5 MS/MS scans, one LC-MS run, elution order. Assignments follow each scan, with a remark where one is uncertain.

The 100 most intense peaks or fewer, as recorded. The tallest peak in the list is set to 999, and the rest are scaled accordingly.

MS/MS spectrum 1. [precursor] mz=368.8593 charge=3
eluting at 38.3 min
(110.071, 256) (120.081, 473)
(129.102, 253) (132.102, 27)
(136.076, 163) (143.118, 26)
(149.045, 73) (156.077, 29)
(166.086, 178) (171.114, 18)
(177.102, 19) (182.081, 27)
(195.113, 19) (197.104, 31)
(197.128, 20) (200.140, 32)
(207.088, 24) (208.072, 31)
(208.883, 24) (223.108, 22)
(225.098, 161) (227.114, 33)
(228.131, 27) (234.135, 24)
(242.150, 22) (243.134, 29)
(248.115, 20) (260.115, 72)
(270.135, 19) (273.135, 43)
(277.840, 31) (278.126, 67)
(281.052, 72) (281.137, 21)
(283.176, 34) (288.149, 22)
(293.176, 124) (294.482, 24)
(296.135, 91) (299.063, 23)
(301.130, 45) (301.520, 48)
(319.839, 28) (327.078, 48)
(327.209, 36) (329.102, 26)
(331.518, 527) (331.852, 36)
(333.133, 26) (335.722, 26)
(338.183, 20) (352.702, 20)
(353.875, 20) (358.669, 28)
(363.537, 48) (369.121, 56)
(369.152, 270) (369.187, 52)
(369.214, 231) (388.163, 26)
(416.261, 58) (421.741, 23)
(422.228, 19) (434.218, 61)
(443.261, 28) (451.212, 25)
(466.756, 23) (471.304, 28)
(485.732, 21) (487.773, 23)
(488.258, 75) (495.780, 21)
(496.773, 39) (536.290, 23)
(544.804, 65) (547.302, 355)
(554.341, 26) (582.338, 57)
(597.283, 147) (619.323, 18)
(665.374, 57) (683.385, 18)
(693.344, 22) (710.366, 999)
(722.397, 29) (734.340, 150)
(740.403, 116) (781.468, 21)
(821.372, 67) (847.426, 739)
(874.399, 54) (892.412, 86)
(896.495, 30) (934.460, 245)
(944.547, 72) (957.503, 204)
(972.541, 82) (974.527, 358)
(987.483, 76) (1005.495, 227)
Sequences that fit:
1. VASHYMRQI (99%)
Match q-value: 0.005 | Species: Homo sapiens
Fragment ions:
110.071	imm. H
132.102	y1
136.076	imm. Y
143.118	a2
171.114	b2
242.150	y2-H2O
243.134	y2-NH3
278.126	int ASH-H2O
296.135	int ASH
388.163	int SHY
416.261	y3
451.212	int YMR
547.302	y4
693.344	y5-NH3
710.366	y5
847.426	y6
934.460	y7
987.483	y8-H2O
1005.495	y8

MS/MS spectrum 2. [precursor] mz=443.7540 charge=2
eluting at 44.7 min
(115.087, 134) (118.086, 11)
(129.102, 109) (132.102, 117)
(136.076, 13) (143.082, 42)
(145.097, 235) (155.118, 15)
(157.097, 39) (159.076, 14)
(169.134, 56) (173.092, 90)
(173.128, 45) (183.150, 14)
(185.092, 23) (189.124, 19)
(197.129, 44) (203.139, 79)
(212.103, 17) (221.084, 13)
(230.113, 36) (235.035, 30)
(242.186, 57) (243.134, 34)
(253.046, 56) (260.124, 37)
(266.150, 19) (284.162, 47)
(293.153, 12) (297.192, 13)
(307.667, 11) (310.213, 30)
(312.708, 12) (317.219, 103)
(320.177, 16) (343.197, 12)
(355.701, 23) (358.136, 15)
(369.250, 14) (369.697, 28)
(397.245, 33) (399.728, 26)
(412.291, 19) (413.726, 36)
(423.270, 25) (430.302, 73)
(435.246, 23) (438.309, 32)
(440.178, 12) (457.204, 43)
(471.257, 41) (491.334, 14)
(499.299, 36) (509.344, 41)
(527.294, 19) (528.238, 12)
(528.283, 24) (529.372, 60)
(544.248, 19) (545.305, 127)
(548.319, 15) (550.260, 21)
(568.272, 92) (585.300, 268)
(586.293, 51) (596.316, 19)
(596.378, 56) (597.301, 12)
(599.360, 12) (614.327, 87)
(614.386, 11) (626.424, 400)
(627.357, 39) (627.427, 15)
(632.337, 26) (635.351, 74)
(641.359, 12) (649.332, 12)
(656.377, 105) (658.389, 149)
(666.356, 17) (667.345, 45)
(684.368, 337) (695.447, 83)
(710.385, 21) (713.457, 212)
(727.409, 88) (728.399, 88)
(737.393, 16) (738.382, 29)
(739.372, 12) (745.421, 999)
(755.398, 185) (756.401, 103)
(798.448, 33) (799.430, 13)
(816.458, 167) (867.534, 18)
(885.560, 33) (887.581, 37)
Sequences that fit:
1. KVDGANVAL (90%)
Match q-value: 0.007 | Species: Homo sapiens
Fragment ions:
132.102	y1
203.139	y2
293.153	b6^2
343.197	b3
358.136	int DGAN
471.257	b5
568.272	b6-NH3
585.300	b6
656.377	a7
666.356	b7-H2O
667.345	b7-NH3
684.368	b7
727.409	a8
737.393	b8-H2O
738.382	b8-NH3
755.398	b8
756.401	b8 iso1
Likely also present: TASPVIKAV [z=2] - y1 118.086, b2 173.092, y2 189.124, b3 260.124, y3 317.219, y4 430.302, y5 529.372, y6 626.424, y7 713.457

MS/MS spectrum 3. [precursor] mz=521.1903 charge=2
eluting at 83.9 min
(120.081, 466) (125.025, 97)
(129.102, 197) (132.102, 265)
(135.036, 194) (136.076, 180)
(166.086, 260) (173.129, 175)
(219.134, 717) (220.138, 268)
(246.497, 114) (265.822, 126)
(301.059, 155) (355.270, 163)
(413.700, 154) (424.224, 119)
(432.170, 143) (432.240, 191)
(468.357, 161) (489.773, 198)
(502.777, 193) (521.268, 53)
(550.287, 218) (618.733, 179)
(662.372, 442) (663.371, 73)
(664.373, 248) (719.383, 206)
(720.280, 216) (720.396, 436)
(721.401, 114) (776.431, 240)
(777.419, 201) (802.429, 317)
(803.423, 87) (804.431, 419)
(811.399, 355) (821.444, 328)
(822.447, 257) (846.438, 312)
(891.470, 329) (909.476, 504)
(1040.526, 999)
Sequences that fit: no reliable match

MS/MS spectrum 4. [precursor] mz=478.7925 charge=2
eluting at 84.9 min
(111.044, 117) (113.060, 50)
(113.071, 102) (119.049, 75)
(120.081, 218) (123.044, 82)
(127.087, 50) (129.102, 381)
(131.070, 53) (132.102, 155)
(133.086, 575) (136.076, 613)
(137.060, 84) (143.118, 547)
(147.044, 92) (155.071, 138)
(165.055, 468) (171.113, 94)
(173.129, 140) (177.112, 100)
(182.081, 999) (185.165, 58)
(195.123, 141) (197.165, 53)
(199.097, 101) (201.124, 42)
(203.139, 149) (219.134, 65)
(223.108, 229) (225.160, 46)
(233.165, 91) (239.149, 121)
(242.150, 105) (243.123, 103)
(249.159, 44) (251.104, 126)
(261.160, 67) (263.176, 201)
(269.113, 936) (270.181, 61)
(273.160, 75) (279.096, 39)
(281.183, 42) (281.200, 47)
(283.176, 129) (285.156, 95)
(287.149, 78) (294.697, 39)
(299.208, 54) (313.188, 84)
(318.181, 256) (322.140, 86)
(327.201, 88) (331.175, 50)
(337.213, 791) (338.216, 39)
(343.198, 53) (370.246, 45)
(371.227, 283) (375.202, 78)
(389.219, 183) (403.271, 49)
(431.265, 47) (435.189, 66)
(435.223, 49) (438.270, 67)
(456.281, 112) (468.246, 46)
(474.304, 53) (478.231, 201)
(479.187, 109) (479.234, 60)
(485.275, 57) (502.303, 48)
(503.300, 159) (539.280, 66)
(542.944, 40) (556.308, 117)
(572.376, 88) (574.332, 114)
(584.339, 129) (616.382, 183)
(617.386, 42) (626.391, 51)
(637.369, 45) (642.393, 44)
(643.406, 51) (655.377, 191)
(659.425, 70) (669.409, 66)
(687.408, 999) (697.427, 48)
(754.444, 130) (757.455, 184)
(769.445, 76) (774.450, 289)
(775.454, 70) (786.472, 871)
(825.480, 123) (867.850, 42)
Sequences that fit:
1. GLVDKLQAL (90%)
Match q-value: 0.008 | Species: Homo sapiens
Fragment ions:
132.102	y1
143.118	a2
171.113	b2
203.139	y2
270.181	b3
313.188	y3-H2O
343.198	int VDK
370.246	int KLQ
456.281	int LVDK
485.275	int DKLQ
572.376	y5
626.391	b6
687.408	y6
754.444	b7
769.445	y7-NH3
786.472	y7
825.480	b8
Likely also present: GKLGFLASY [z=2] - y1 182.081, y2 269.113, b3 299.208, b5 503.300, b6 616.382, b8 774.450

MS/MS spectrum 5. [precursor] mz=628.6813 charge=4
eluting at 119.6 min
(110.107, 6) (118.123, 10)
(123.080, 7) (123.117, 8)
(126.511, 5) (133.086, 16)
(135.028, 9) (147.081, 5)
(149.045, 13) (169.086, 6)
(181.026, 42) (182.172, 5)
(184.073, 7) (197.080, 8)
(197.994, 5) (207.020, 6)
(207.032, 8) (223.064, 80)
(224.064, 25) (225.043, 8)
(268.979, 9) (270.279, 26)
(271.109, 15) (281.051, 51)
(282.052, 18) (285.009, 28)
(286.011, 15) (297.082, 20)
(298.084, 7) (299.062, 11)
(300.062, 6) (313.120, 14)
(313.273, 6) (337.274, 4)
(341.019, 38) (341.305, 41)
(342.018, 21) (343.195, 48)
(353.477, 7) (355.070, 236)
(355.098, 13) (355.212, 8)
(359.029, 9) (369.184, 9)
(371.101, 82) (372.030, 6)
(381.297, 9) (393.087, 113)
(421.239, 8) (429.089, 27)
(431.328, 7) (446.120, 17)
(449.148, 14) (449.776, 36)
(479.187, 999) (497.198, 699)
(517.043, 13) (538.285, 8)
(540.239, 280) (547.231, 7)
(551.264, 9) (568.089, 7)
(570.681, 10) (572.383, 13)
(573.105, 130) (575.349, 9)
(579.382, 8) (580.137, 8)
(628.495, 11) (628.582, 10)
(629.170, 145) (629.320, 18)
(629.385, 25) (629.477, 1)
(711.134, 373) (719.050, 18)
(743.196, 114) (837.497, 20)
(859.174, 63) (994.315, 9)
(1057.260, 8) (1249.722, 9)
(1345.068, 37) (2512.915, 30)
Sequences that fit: none found

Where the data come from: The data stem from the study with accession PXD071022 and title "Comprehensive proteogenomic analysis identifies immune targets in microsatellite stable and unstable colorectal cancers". Species: Homo sapiens. Conditions of this sample: material: primary tumor tissue (colon); clinical group: colorectal adenocarcinoma; extract: HLA class I peptides (W6/32 immunoprecipitation). Undigested sample; no protease applied. Instrument: Orbitrap Ascend.